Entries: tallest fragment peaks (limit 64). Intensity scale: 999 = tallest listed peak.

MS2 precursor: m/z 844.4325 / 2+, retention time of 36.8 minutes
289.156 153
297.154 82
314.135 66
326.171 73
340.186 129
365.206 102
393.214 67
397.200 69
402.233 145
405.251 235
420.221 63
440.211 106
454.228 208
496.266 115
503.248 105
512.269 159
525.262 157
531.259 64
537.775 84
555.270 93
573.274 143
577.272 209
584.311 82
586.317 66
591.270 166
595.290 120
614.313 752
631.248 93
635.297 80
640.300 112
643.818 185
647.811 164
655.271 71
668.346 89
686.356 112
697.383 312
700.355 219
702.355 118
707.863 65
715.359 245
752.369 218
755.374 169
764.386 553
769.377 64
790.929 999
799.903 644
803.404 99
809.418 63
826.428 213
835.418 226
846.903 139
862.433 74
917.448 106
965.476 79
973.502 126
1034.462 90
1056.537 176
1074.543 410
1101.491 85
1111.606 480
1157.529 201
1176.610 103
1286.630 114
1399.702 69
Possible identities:
- ARHFGKEFTPDLQAA	secure
Modifications: none | Calculated monoisotopic mass: 1686.8478 Da | Precursor mass error: +1.6 ppm | Matched intensity: 50% | Cleavages seen: 10 of 14
Peak identities:
  314.135 internal TPD
  326.171 internal PDL
  365.206 b3
  402.233 y4
  454.228 internal PDLQ
  512.269 b4
  525.262 internal PDLQA
  537.775 b9++
  614.313 y6
  635.297 b11-NH3++
  643.818 b11++
  697.383 b6
  700.355 b12++
  715.359 y7
  755.374 b13-H2O++
  764.386 b13++
  799.903 b14++
  826.428 b7
  835.418 precursor-H2O++
  862.433 y8
  973.502 b8
  1056.537 b9-H2O
  1074.543 b9
  1286.630 b11
  1399.702 b12

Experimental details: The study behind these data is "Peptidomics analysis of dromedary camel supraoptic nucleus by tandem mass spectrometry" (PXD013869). organism=Camelus dromedarius. Recorded for this sample: run type: fraction series; material: supraoptic nucleus; setting: winter; extract: aqueous 2,5-dihydroxybenzoic acid extract, C18 HPLC fraction. Protease: none. The data come from impact HD.